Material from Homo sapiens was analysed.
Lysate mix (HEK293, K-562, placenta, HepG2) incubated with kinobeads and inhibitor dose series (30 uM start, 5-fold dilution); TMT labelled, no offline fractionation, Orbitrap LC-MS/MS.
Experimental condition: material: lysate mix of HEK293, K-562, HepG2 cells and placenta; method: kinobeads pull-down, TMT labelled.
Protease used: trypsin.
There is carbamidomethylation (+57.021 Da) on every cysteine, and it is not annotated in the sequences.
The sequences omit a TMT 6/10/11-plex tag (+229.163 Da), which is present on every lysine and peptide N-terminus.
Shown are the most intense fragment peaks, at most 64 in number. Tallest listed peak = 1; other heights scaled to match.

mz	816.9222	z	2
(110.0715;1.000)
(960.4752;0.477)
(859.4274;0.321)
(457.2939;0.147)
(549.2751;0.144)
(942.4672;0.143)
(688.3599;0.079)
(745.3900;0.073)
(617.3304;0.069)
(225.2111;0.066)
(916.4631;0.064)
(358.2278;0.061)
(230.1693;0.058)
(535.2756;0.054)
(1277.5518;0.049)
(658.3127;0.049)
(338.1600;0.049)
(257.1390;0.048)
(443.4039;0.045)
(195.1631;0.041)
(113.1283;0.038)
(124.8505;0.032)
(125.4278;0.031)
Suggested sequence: QVCAGNTHFAVVT
Confidence: 99%
Lower-ranked matches: none close
Modifications: only the fixed ones
Calculated monoisotopic mass: 1631.8293 Da
Share of listed intensity explained: 84%
Bonds covered: 9 of 12
Termini: one end was not made by the enzyme
Annotated peaks: imm(H) at 110.07, intact tag at 230.17, b1 at 358.23, b2 at 457.29, b8(2+) at 549.28, b3 at 617.33, b10(2+) at 658.31, b4 at 688.36, b5 at 745.39, b6 at 859.43, b7-H2O at 942.47, b7 at 960.48